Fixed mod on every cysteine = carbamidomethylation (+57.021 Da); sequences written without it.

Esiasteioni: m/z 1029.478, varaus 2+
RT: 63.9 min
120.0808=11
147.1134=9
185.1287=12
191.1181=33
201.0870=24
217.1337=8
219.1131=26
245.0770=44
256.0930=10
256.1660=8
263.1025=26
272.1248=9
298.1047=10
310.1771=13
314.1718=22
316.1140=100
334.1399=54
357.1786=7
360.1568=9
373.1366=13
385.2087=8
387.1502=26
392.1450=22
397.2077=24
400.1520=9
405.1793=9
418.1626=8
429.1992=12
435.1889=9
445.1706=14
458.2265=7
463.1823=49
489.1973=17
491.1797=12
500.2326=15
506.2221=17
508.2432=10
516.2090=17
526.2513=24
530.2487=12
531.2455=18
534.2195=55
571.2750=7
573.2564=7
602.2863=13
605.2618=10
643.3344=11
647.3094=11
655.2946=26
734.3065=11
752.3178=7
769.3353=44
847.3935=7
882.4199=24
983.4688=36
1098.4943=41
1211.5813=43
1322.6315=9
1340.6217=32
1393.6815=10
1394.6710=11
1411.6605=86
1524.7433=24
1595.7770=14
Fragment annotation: 316.1140 int DEA; 1411.6605 y12; 534.2195 b5; 334.1399 b3; 463.1823 b4; 769.3353 y6; 245.0770 int DE; 1211.5813 y10; 1098.4943 y9; 983.4688 y8; 191.1181 a2; 1340.6217 y11; 655.2946 y5; 219.1131 b2; 263.1025 int FD; 1524.7433 y13; 397.2077 y3; 882.4199 y7; 201.0870 int EA; 526.2513 y4; 314.1718 int EAI; 392.1450 int FDE; 506.2221 a5; 516.2090 b5-H2O; 445.1706 b4-H2O; 1595.7770 y14; 310.1771 y2; 373.1366 int NEE; 429.1992 int DEAI; 185.1287 int AI; 120.0808 imm F; 647.3094 b6; 508.2432 y4-H2O; 298.1047 int DEA-H2O; 147.1134 y1; 435.1889 a4; 256.1660 int AIA; 385.2087 int EAIA; 357.1786 int LNE; 458.2265 int TLNE
Candidates, best first:
  AFDEAIAELDTLNEESYK (confidence 0.99)
Modifications: none; Calculated monoisotopic mass: 2056.9477 Da; Cleavages seen: 16 of 17; Taxon: Homo sapiens; Precursor neutral mass: 2056.941 Da; Order not shown by the fragments: A1-F2

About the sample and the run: Species: Homo sapiens. Experimental condition: clinical group: histologically normal; time: adult; material: monocytes; extract: basic reversed-phase peptide fractionation; method: basic reversed-phase fractionation, LTQ Orbitrap Elite; fraction: 19. Fragmentation was carried out by HCD.